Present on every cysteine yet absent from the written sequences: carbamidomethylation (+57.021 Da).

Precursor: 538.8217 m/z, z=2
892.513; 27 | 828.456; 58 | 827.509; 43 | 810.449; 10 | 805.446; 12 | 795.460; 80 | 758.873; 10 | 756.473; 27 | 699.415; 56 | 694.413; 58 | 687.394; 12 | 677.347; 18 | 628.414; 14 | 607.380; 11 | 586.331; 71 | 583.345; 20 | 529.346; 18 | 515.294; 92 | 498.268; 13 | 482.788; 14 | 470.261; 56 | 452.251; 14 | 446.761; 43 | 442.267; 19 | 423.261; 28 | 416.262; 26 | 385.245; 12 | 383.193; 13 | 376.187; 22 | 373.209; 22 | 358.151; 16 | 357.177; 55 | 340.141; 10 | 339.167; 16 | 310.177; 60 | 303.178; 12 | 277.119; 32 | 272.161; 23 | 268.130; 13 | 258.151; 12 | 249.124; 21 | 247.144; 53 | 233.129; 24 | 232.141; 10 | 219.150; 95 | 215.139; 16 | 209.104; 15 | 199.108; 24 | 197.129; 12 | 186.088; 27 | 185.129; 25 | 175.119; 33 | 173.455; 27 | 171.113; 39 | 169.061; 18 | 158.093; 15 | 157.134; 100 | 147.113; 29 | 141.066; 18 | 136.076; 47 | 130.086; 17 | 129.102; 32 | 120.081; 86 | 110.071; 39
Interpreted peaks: 147.113 y1+, 310.177 y2+, 423.261 y3+, 607.380 y5+, 694.413 y6+, 795.460 y7+, 892.513 y8+, 446.761 y8++, 185.129 b2+, 470.261 b5+, 129.102 y1-H2O+, 130.086 y1-NH3+, 452.251 b5-H2O+, 157.134 a2+, 442.267 a5+, 272.161 int. SAI, 357.177 int. PTSA, 373.209 int. TSAI, 385.245 int. SAII, 583.345 int. PTSAII, 136.076 immonium Y
Sequence: ALPTSAIIYK
P(correct): 99%
Other contenders: none found
Modifications: none
Calculated monoisotopic mass: 1075.6277 Da
Mass error: +1.0 ppm
Explained intensity: 39%
Cleavages seen: 7 of 9
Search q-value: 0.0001
Residues whose order the peaks leave open: A1-L2, A6-I7
Another precursor seems to contribute: VFEIAPSVGR, charge 2, m/z 537.80; its peaks: 175.119 y1+, 232.141 y2+, 247.144 b2+, 376.187 b3+, 515.294 y5+, 586.331 y6+, 699.415 y7+, 828.456 y8+

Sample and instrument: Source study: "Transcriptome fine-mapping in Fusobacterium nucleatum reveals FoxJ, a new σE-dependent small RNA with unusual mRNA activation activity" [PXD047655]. Material from Fusobacterium nucleatum subsp. nucleatum ATCC 23726 was analysed. The sample: strain: ATCC 23726; material: cells; genome: NZ_CP028109.1. Enzymatic digestion was performed using trypsin. Mass spectrometer Orbitrap Fusion, fragmentation HCD.